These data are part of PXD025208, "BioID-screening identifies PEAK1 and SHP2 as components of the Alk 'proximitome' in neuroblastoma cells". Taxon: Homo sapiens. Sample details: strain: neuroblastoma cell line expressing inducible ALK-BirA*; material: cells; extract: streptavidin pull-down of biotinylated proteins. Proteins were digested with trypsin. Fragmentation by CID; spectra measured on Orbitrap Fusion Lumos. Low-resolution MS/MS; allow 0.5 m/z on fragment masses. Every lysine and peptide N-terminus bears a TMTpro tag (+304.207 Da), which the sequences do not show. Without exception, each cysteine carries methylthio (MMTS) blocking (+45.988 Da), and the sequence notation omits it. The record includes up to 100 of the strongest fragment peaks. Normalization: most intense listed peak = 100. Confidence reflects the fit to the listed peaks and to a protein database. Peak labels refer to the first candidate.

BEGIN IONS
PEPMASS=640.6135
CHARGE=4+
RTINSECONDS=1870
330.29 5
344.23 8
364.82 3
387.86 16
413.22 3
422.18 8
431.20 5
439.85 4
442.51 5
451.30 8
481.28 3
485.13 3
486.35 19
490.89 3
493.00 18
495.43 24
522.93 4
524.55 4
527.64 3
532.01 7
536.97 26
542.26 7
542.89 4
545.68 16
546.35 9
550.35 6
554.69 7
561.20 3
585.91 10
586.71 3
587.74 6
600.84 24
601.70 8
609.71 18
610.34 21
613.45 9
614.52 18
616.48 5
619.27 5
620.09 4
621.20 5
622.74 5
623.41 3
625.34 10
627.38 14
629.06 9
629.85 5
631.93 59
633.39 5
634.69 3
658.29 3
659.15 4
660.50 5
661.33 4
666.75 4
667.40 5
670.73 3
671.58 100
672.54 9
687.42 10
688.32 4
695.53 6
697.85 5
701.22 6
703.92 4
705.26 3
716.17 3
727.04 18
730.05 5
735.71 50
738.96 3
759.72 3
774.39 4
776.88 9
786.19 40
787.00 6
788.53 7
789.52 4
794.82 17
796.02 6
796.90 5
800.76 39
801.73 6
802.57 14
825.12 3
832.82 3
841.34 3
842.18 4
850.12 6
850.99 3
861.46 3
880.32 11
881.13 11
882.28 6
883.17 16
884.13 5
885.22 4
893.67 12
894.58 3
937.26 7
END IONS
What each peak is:
* 451.30 = y1+ +K
* 493.00 = y3++ +TK
* 585.91 = y5++ +SV
* 614.52 = y6++ +G
* 671.58 = y8++ +GG
* 735.71 = y9++ +Q
* 786.19 = y10++ +T
* 893.67 = y12++ +SQ
* 625.34 = y13+++ +S
* 550.35 = b3+ +ASS
* 687.42 = b4+ +H
* 774.39 = b5+ +S
* 387.86 = b5++
* 861.46 = b6+ +S
* 495.43 = b7++ +Q
* 545.68 = b8++ +T
* 609.71 = b9++ +Q
* 536.97 = b8-H2O++
* 600.84 = b9-H2O++
* 688.32 = b4+ M+1
Assignment: ASSHSSQTQGGGSVTKK (confidence 99%)
Modified residues: only the fixed ones
Elemental formula: C89[13C]21H186N26[15N]6O36
Precursor error: +0.6 ppm
Explained intensity: 42%
Bond coverage: 11 of 16
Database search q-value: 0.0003
Protein match: Prelamin-A/C (LMNA, P02545)